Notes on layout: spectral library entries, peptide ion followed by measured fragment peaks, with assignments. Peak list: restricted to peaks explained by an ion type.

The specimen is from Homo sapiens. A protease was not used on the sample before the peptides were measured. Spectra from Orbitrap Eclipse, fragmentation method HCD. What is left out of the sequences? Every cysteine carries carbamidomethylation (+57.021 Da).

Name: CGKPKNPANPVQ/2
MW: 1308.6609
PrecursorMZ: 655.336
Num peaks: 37
130.05 29 y(1)-17
133.04 10 a(1)
147.07 75 y(1)
169.10 10 internal PA
169.13 69 internal PV-28
186.12 19 internal GK
197.13 41 internal PV
212.10 15 internal NP
218.06 17 b(2)
226.15 15 internal KP
246.14 18 y(2)
283.14 25 internal NPA
343.20 100 y(3)
346.15 28 b(3)
418.71 11 b(8)-17^2+
427.22 18 b(8)^2+
457.24 18 y(4)
475.74 37 b(9)-17^2+
484.24 25 b(9)^2+
511.26 15 y(5)-17
524.26 22 b(10)-17^2+
532.77 68 b(10)^2+
571.31 12 b(5)
573.80 11 b(11)-17^2+
582.30 46 b(11)^2+
622.33 30 internal PKNPAN
625.32 16 y(6)
667.34 15 b(6)-18
668.33 15 b(6)-17
685.35 17 b(6)
782.41 12 b(7)
836.40 11 b(8)-17
853.43 26 b(8)
950.45 38 b(9)-17
964.52 33 y(9)
967.47 100 b(9)
1163.59 14 b(11)
Match confidence: confident, 99%

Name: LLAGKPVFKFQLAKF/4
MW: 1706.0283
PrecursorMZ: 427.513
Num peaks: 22
120.08 84 Imm-F
166.09 28 y(1)
199.18 100 a(2)
227.18 25 b(2)
257.16 21 internal AGK
277.16 9 y(2)-17
294.18 34 y(2)
365.23 11 y(3)
389.22 14 internal FQL
472.30 11 internal KPVF
478.31 9 y(4)
494.30 62 y(13)^3+
532.00 21 y(14)^3+
589.34 12 y(5)-17
606.37 9 y(5)
612.87 88 y(10)^2+
705.41 15 y(12)^2+
736.41 11 y(6)-17
753.44 19 y(6)
881.52 20 y(7)
1028.61 27 y(8)
1224.74 17 y(10)
Match confidence: confident, 99%

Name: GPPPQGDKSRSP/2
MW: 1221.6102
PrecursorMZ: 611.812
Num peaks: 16
127.08 53 a(2)
155.08 47 b(2)
252.13 11 b(3)
446.24 6 y(4)
477.24 6 b(5)
486.24 16 y(9)^2+
534.78 63 y(10)^2+
574.32 17 y(5)
602.80 23 precursor-18^2+
746.38 9 y(7)
777.38 7 b(8)
874.44 12 y(8)
954.46 5 y(9)-17
971.49 70 y(9)
1051.52 7 y(10)-17
1068.54 100 y(10)
Match confidence: confident, 99%

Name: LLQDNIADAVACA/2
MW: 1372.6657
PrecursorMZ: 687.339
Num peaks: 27
199.18 9 a(2)
227.17 7 b(2)
232.07 68 y(2)-18
242.15 6 internal LQ
244.09 6 internal QD
250.08 100 y(2)
258.11 8 internal ADA
286.14 5 internal DAV
321.12 33 y(3)
343.16 9 internal DNI
355.23 5 b(3)
357.18 11 internal LQD
414.20 8 internal DNIA
470.26 7 b(4)
567.29 12 b(5)-17
584.31 17 b(5)
680.37 11 b(6)-17
697.39 17 b(6)
751.41 6 b(7)-17
768.43 6 b(7)
866.43 5 b(8)-17
883.46 22 b(8)
937.47 13 b(9)-17
954.50 34 b(9)
1036.54 7 b(10)-17
1053.56 15 b(10)
1124.60 11 b(11)
Match confidence: confident, 99%

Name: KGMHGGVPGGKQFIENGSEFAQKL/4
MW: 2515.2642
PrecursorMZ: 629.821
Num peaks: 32
120.08 30 Imm-F
260.20 27 y(2)
276.14 6 internal QF
284.64 14 b(6)^2+
334.18 34 b(7)^2+
371.23 8 y(3)-17
388.26 8 y(3)
454.23 12 b(4)
459.30 20 y(4)
511.25 7 b(5)
568.28 26 b(6)
606.37 27 y(5)
617.33 26 y(17)^3+
625.33 9 precursor-18^4+
639.35 19 a(7)
641.34 12 b(13)^2+
649.32 7 b(7)-18
650.32 10 b(7)-17
667.34 100 b(7)
697.88 14 b(14)^2+
735.41 18 y(6)
762.40 14 b(15)^2+
822.45 10 y(7)
848.44 10 y(15)^2+
879.46 23 y(8)
916.99 9 y(17)-17^2+
925.49 35 y(17)^2+
947.45 9 b(19)-17^2+
955.98 16 b(19)^2+
993.50 17 y(9)
994.53 9 y(19)-18^2+
1122.56 12 y(10)
Match confidence: confident, 99%